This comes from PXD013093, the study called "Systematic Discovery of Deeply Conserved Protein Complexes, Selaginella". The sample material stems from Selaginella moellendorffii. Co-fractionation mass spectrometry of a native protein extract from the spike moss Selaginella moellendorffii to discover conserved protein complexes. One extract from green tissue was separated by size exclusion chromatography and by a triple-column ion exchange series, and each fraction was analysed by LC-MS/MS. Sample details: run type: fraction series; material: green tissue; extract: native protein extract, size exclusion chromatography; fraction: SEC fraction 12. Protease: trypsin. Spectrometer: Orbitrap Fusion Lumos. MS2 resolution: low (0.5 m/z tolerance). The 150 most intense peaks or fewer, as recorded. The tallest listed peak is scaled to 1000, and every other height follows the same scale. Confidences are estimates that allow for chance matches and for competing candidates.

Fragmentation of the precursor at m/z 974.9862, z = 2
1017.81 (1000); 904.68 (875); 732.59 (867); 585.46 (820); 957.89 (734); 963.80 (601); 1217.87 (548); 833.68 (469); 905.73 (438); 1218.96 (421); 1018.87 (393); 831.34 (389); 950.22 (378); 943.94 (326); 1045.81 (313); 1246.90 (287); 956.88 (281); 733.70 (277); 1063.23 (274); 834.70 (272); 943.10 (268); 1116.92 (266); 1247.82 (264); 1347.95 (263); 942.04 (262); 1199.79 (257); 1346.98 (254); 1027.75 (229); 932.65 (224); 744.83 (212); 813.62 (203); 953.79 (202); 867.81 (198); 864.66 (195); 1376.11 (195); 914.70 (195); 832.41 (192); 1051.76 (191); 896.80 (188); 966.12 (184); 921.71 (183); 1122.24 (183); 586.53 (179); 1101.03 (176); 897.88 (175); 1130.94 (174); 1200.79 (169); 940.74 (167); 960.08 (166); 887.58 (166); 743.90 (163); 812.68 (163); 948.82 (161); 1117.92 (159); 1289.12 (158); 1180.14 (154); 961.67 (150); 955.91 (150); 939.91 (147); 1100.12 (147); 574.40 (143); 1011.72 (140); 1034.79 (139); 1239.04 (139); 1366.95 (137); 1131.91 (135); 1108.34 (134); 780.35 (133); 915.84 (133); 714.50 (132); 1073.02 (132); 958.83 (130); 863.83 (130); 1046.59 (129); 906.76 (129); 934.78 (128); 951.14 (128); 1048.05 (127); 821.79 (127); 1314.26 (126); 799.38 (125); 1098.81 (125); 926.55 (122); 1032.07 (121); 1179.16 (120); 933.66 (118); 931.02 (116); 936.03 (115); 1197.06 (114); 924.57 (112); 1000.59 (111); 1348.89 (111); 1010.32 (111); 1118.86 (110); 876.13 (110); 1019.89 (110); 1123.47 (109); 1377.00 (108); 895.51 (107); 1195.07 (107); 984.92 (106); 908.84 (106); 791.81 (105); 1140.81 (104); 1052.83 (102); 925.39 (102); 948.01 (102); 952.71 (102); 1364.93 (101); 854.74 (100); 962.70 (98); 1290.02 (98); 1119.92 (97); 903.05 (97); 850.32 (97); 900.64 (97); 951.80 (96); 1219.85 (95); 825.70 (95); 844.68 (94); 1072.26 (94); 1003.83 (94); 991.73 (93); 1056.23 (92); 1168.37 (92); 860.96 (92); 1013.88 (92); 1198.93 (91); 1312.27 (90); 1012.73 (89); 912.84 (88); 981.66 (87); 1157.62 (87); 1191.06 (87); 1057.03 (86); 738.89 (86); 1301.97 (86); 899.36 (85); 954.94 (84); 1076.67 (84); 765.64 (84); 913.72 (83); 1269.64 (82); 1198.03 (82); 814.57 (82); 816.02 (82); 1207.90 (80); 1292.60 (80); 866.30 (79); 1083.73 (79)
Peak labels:
m/z 585.46: y5
m/z 833.68: y7 +TF
m/z 904.68: y8 +A
m/z 1017.81: y9 +I
m/z 1130.94: y10 +I
m/z 1217.87: y11 +S
m/z 1376.11: y13 +SA
m/z 574.40: b5
m/z 932.65: b9
m/z 1045.81: b10 +I
m/z 1364.93: b13 +ATF
m/z 732.59: y6 or b7
m/z 586.53: y5 isotope
m/z 834.70: y7 isotope
m/z 905.73: y8 isotope
m/z 933.66: b9 isotope
m/z 1018.87: y9 isotope
m/z 1131.91: y10 isotope
m/z 1218.96: y11 isotope
m/z 1377.00: y13 isotope
Proposed peptides:
1. PVDM(ox)DSASIIATFPAELR (prob. 0.99)
Calculated monoisotopic mass: 1947.9612 Da | Precursor mass error: -1.7 ppm | Intensity explained: 29% | Bond coverage: 7 of 17 | Measured neutral mass: 1947.958 Da | Residues the ladder does not order: P1-D5, S6-A7, T12-F13, P14-R18